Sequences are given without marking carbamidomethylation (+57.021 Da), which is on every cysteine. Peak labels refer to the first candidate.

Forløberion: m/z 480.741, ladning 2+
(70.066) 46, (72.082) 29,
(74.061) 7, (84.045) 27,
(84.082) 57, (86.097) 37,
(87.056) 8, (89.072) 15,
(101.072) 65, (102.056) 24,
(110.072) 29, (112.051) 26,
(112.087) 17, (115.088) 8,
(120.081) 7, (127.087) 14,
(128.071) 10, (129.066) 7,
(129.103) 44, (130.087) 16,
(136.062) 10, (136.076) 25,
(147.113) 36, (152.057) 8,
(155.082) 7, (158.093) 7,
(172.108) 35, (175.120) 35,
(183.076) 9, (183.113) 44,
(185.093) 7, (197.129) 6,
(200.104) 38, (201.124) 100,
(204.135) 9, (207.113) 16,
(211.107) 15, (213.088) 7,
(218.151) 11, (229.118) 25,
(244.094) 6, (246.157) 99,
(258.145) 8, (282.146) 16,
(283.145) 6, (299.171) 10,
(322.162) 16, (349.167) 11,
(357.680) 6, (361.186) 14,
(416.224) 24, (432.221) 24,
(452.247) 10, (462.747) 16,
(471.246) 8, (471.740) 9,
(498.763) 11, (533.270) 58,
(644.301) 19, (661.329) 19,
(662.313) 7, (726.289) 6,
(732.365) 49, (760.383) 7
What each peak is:
mz,ion
72.082,imm(V)
74.061,imm(T)
84.045,imm(E-H2O)
101.072,imm(Q)
102.056,a1
112.087,imm(R-NH3)
158.093,y1-NH3
172.108,internal AQ-CO
175.120,y1
200.104,internal AQ
201.124,a2
211.107,b2-H2O
229.118,b2
246.157,y2
282.146,b3-H2O
299.171,internal VAQ
322.162,y6-H2O++
357.680,y7-H2O++
361.186,y3
416.224,y8++
432.221,y4
471.740,p-H2O++
533.270,y5
644.301,y6-NH3
661.329,y6
732.365,y7
Candidates, best first:
1. EVAQTADAR (prob. 99%)
PTMs: none; Share of listed intensity explained: 56%; Taxon: Homo sapiens; Observed mass: 959.467 Da; Order not fixed by the main ion series: none

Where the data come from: The sample derives from Homo sapiens. The sample: time: 3 h; method: label-free. The peptides result from digestion with trypsin. Fragmentation technique: HCD.